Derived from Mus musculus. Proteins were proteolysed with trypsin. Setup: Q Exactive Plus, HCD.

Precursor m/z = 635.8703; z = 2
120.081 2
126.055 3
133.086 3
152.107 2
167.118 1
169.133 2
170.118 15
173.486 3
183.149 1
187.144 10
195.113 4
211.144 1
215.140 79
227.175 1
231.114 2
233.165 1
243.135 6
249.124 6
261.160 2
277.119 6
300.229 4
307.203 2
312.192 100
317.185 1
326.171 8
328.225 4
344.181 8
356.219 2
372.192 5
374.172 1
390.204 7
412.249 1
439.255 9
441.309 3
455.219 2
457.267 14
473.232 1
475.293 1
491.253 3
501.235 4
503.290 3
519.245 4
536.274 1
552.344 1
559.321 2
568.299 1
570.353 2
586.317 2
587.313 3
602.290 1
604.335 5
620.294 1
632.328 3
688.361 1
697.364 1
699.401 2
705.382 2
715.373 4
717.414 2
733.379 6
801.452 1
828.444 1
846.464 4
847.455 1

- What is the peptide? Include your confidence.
  EFLEK(+86.04)LLPPV - 90%

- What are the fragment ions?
  215.140 is y2; 312.192 is y3; 277.119 is b2; 390.204 is b3; 519.245 is b4; 733.379 is b5; 846.464 is b6; 372.192 is b3-H2O; 501.235 is b4-H2O; 715.373 is b5-H2O; 828.444 is b6-H2O; 249.124 is a2; 491.253 is a4; 705.382 is a5; 167.118 is int(PP-CO); 183.149 is int(LP-CO); 195.113 is int(PP); 211.144 is int(LP); 227.175 is int(LL); 233.165 is int(FL-CO); 243.135 is int(LE); 261.160 is int(FL); 300.229 is int(K(+86.04)L-CO); 326.171 is int(EK(+86.04)-H2O); 328.225 is int(K(+86.04)L); 344.181 is int(EK(+86.04)); 439.255 is int(LEK(+86.04)-H2O); 441.309 is int(K(+86.04)LL); 457.267 is int(LEK(+86.04)); 570.353 is int(LEK(+86.04)L); 604.335 is int(FLEK(+86.04)); 120.081 is Imm-F

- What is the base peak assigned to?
  mz=312.192; ion=y3; description=the last 3 residues (PPV), charge 1+

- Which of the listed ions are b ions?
  b2, b3, b4, b5 and b6.

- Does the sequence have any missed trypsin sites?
  No.

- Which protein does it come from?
  Acyl-protein thioesterase 2 (Lypla2, Q9WTL7), residues 222 to 231.